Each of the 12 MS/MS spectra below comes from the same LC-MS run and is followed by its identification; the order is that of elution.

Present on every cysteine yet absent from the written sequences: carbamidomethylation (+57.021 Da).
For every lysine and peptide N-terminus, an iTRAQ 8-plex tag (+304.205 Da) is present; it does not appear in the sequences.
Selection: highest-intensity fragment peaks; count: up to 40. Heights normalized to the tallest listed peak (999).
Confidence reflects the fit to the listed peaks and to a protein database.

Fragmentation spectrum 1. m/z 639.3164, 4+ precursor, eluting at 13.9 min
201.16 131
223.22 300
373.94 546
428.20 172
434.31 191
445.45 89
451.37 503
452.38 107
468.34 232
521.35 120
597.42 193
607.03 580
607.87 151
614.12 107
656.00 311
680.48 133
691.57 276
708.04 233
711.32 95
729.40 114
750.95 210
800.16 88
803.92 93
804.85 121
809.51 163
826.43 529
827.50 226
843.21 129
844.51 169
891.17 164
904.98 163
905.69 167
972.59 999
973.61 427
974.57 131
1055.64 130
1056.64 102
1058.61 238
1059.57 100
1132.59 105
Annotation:
445.45  y4+
223.22  y4++
373.94  y7++ +GED
891.17  y19++
708.04  y22+++ +SPR
434.31  b1+ +E
521.35  b2+ +S
656.00  b10++
691.57  b11++ +A
803.92  b14++ +PAG
904.98  b16++ +SD
1055.64  b19++ +GED
428.20  y4-NH3+
729.40  y7-NH3+
ID: ESPRPPAAAEAPAGSDGEDGGRR, probability 0.90
PTMs: only the fixed ones | Precursor mass error: -4.3 ppm | Matched intensity: 32% | Bonds covered: 8 of 22 | Neutral mass: 2553.236 Da

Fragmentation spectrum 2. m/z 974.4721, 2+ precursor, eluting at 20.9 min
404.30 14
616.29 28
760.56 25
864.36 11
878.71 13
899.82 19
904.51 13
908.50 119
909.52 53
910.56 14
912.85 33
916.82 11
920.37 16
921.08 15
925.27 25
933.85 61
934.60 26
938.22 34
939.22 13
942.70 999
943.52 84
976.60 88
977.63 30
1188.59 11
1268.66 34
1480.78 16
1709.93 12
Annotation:
404.30  y3+ +TQR
760.56  b4+
976.60  b6+ +TD
1268.66  b8+ +YE
977.63  b6+ 13C
ID: RVAETDYEM(ox)ETQR, probability 0.90
PTMs: oxidation on M9 | Precursor mass error: -0.7 ppm | Matched intensity: 11% | Bonds covered: 4 of 12 | Neutral mass: 1946.930 Da

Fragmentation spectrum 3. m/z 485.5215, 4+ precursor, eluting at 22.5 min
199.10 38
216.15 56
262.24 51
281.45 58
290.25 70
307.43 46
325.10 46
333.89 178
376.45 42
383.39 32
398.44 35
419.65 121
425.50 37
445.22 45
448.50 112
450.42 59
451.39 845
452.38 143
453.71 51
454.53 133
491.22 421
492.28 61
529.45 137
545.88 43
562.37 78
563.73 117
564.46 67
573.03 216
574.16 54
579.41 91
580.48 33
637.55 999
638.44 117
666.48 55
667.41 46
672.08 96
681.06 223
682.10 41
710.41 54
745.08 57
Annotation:
451.39  y1+ +K
579.41  y2+ +Q
666.48  y3+ +S
333.89  y3++
376.45  b1+ +A
491.22  b2+ +D
529.45  b7++
573.03  b8++ +S
637.55  b9++ +E
681.06  b10++ +S
745.08  b11++ +Q
672.08  b10-H2O++
452.38  y1+ 13C
492.28  b2+ 13C
580.48  y2+ 13C
ID: ADVRVDPSESQK, probability 0.99
PTMs: only the fixed ones | Precursor mass error: -3.2 ppm | Matched intensity: 69% | Bonds covered: 7 of 11 | Neutral mass: 1938.057 Da

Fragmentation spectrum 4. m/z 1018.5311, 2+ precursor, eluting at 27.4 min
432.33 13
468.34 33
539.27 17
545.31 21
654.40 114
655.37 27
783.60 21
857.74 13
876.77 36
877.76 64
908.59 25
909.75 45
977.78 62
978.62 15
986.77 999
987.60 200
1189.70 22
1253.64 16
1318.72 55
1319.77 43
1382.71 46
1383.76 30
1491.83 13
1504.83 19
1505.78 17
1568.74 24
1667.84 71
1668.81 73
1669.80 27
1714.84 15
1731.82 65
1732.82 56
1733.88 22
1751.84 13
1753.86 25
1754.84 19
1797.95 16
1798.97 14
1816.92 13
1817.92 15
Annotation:
545.31  y4+
1382.71  y8+
1568.74  y10+ +AD
468.34  b1+ +Y
539.27  b2+ +A
654.40  b3+ +D
783.60  b4+ +E
1491.83  b7+ +M(ox)KE
655.37  b3+ 13C
1383.76  y8+ 13C
ID: YADEM(ox)KEIQER, probability 0.90
PTMs: oxidation on M5 | Precursor mass error: -1.4 ppm | Matched intensity: 14% | Bonds covered: 5 of 10 | Neutral mass: 2035.048 Da

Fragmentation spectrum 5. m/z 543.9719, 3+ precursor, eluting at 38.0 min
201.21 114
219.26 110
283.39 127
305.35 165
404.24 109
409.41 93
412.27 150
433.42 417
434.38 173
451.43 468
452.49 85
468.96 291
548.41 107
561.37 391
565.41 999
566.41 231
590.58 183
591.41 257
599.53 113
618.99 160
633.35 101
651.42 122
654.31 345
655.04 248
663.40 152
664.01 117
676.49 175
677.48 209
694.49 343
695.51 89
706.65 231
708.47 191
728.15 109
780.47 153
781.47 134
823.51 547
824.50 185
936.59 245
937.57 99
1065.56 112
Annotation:
451.43  y1+ +K
565.41  y2+ +N
283.39  y2++
694.49  y3+ +E
404.24  y4++ +L
599.53  y7++ +QFD
561.37  b2+ +QQ
708.47  b3+ +F
823.51  b4+ +D
412.27  b4++
936.59  b5+ +L
468.96  b5++
1065.56  b6+ +E
548.41  y2-NH3+
676.49  y3-H2O+
677.48  y3-NH3+
433.42  b1+ or y1-H2O+
590.58  b7++ or y7-H2O++
452.49  y1+ 13C
566.41  y2+ 13C
695.51  y3+ 13C
824.50  b4+ 13C
937.57  b5+ 13C
ID: QQFDLENK, probability 0.99
PTMs: only the fixed ones | Precursor mass error: -2.7 ppm | Matched intensity: 68% | Bonds covered: 7 of 7 | Neutral mass: 1628.894 Da

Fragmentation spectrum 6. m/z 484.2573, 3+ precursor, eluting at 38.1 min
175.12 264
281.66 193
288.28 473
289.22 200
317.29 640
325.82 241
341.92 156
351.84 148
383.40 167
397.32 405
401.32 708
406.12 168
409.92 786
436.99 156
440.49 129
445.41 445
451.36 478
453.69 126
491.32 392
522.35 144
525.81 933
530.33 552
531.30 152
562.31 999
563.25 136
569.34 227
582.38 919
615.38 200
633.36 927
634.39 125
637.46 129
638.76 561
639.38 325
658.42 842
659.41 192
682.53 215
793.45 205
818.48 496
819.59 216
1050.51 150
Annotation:
175.12  y1+ +R
288.28  y2+ +L
401.32  y3+ +L
530.33  y4+ +E
658.42  y5+ +Q
818.48  y6+ +C
409.92  y6++
445.41  y7++ +A
491.32  b2+ +GE
562.31  b3+ +A
281.66  b3++
633.36  b4+ +A
793.45  b5+ +C
397.32  b5++
1050.51  b7+ +QE
525.81  b7++
582.38  b8++ +L
638.76  b9++ +L
383.40  y3-H2O+
615.38  b4-H2O+
531.30  y4+ 13C
563.25  b3+ 13C
634.39  b4+ 13C
659.41  y5+ 13C
819.59  y6+ 13C
ID: GEAACQELLR, probability 0.99
PTMs: only the fixed ones | Precursor mass error: -3.6 ppm | Matched intensity: 77% | Bonds covered: 8 of 9 | Neutral mass: 1449.750 Da

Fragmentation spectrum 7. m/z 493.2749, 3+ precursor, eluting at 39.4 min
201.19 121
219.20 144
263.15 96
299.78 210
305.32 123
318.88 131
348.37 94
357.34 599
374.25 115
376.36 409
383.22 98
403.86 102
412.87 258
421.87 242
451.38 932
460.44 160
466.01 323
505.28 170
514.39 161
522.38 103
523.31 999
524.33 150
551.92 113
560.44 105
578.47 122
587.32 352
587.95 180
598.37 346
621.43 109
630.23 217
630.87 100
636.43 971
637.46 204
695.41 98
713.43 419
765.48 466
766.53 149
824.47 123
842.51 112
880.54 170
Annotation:
451.38  y1+ +K
598.37  y2+ +M(ox)
299.78  y2++
713.43  y3+ +D
357.34  y3++
842.51  y4+ +E
421.87  y4++
551.92  y6++ +FL
376.36  b1+ +A
523.31  b2+ +F
636.43  b3+ +L
765.48  b4+ +E
383.22  b4++
880.54  b5+ +D
514.39  b6++ +M(ox)
695.41  y3-H2O+
824.47  y4-H2O+
412.87  y4-H2O++
374.25  b4-H2O++
505.28  b6-H2O++ or b2-H2O+
524.33  b2+ 13C
637.46  b3+ 13C
766.53  b4+ 13C
ID: AFLEDM(ox)K, probability 0.99
PTMs: oxidation on M6 | Precursor mass error: -5.3 ppm | Matched intensity: 74% | Bonds covered: 6 of 6 | Neutral mass: 1476.803 Da

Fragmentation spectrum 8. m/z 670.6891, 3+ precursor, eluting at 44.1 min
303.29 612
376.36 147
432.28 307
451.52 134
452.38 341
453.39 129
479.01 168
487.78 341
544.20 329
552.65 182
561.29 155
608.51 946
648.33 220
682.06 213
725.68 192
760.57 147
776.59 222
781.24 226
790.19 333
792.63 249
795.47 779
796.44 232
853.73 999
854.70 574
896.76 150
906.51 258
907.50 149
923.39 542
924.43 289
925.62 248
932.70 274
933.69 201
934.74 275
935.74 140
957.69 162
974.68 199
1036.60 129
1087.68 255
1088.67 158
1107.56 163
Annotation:
303.29  y2+ +QR
432.28  y3+ +E
561.29  y4+ +E
648.33  y5+ +S
795.47  y6+ +F
923.39  y7+ +Q
1036.60  y8+ +I
1107.56  y9+ +A
376.36  b1+ +A
452.38  b5++
974.68  b6+ +A
487.78  b6++
1087.68  b7+ +I
608.51  b8++ +Q
682.06  b9++ +F
725.68  b10++ +S
790.19  b11++ +E
781.24  b11-H2O++
544.20  b7++ or y4-NH3+
796.44  y6+ 13C
924.43  y7+ 13C
1088.67  b7+ 13C
ID: ALREEAIQFSEEQR, probability 0.99
PTMs: only the fixed ones | Precursor mass error: -1.5 ppm | Matched intensity: 60% | Bonds covered: 9 of 13 | Neutral mass: 2009.045 Da

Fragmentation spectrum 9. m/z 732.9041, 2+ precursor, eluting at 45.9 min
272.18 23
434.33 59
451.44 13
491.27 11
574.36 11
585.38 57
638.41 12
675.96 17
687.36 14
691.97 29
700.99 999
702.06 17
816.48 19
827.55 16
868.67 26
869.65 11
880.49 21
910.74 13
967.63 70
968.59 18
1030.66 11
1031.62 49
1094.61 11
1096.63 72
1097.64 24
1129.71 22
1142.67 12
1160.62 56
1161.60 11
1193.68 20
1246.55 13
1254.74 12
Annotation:
272.18  y2+ +PR
585.38  y5+ +TLV
1031.62  y9+
434.33  b1+ +E
638.41  b3+ +GM(ox)
880.49  b5+ +LE
1094.61  b7+ +TL
1193.68  b8+ +V
ID: EGM(ox)LETLVPR, probability 0.90
PTMs: oxidation on M3 | Precursor mass error: -1.7 ppm | Matched intensity: 14% | Bonds covered: 5 of 9 | Neutral mass: 1463.794 Da

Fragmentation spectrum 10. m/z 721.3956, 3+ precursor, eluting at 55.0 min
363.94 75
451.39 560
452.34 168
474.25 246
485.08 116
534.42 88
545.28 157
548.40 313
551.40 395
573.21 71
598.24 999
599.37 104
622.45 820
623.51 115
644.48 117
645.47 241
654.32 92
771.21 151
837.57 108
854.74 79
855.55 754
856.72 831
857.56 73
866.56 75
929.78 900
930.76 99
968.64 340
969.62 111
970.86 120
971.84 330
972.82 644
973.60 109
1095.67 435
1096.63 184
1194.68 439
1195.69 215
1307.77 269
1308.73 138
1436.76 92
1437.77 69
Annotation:
451.39  y1+ +K
363.94  y3++ +QM(ox)
855.55  y4+ +E
968.64  y5+ +I
485.08  y5++
534.42  y6++ +V
771.21  y10++
551.40  b2+ +FV
622.45  b3+ +A
866.56  b5+ +PF
1095.67  b7+ +ND
548.40  b7++
1194.68  b8+ +V
1307.77  b9+ +I
654.32  b9++
1436.76  b10+ +E
856.72  b12++ +QM(ox)
837.57  y4-H2O+
645.47  b9-H2O++
598.24  b8++ or y2+
623.51  b3+ 13C
969.62  y5+ 13C
1096.63  b7+ 13C
1195.69  b8+ 13C
1308.73  b9+ 13C
1437.77  b10+ 13C
ID: FVAPFNDVIEQM(ox)K, probability 0.99
PTMs: oxidation on M12 | Precursor mass error: -2.5 ppm | Matched intensity: 71% | Bonds covered: 8 of 12 | Neutral mass: 2161.165 Da

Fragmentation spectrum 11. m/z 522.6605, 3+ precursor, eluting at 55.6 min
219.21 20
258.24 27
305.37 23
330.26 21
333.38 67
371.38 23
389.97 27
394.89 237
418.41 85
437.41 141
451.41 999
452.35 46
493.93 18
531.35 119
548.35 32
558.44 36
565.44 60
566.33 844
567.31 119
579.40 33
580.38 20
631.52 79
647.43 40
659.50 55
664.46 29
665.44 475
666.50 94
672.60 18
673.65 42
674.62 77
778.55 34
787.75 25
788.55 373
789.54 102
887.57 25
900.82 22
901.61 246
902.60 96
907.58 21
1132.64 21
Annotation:
451.41  y1+ +K
566.33  y2+ +D
665.44  y3+ +V
333.38  y3++
778.55  y4+ +I
389.97  y4++
907.58  y5+ +E
418.41  b1+ +L
531.35  b2+ +I
659.50  b3+ +Q
788.55  b4+ +E
394.89  b4++
901.61  b5+ +I
558.44  b7++ +VD
548.35  y2-H2O+
647.43  y3-H2O+
631.52  a3+
452.35  y1+ 13C
567.31  y2+ 13C
666.50  y3+ 13C
789.54  b4+ 13C
902.60  b5+ 13C
ID: LIQEIVDK, probability 0.98
PTMs: only the fixed ones | Precursor mass error: -3.4 ppm | Matched intensity: 87% | Bonds covered: 7 of 7 | Neutral mass: 1564.960 Da

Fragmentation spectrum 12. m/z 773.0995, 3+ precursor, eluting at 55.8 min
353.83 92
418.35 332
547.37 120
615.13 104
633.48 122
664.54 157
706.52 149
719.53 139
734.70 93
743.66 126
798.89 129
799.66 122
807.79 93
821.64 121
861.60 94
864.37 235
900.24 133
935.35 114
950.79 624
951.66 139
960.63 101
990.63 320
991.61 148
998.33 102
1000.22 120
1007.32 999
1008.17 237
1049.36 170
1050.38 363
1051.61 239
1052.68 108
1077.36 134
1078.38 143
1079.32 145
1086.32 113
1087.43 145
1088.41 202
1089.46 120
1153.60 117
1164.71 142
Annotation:
706.52  y3+ +VKR
353.83  y3++
821.64  y4+ +D
1051.61  y6+ +TE
1164.71  y7+ +L
664.54  y8++ +Y
950.79  y13++
418.35  b1+ +L
633.48  b3+ +SQ
861.60  b5+ +EV
990.63  b6+ +E
1153.60  b7+ +Y
991.61  b6+ 13C
1052.68  y6+ 13C
ID: LSQEVEYLTEDVKR, probability 0.99
PTMs: only the fixed ones | Precursor mass error: -0.9 ppm | Matched intensity: 37% | Bonds covered: 8 of 13 | Neutral mass: 2316.277 Da

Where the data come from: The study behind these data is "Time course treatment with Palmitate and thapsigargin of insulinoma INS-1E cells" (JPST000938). Organism: Rattus rattus. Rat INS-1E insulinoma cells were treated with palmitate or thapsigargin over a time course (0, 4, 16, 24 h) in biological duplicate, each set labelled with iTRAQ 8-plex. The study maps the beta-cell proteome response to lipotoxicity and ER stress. The digestion used trypsin. Acquisition: CID on LTQ Orbitrap Velos. Fragments were measured at unit resolution, so match them within 0.5 m/z.